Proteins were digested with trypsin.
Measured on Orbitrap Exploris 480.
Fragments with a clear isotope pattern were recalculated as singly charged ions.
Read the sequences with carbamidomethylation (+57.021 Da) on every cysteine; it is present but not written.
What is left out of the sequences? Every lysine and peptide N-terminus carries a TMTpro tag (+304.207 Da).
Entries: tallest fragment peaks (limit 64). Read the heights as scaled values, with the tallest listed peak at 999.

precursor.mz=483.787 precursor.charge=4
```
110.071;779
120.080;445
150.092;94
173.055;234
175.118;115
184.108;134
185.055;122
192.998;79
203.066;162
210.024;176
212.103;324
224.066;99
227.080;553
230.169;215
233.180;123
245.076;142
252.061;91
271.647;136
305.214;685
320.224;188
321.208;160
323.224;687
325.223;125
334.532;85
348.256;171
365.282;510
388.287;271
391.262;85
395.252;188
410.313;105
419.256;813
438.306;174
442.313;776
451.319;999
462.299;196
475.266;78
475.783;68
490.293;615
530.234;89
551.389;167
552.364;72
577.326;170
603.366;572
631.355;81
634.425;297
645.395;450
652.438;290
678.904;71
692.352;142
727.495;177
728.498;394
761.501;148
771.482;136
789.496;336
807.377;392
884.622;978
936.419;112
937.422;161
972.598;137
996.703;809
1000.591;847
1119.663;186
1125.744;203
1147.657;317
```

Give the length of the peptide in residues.
Peptide length = 9 residues.

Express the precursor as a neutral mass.
With 1.00728 as the proton mass, (m/z − 1.00728) × 4 = 1931.119 Da.

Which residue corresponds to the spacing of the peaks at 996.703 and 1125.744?
The peaks are 129.041 apart, matching glutamate (E) with residue mass 129.043.

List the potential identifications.
1) NASDDEIKK, firm

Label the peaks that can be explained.
whole tag 305.214, a1 391.262, b1 419.256, y2++ 442.313, y1 451.319, a2 462.299, b2 490.293, b3 577.326, b4 692.352, b5 807.377, b6 936.419, y3 996.703, y4 1125.744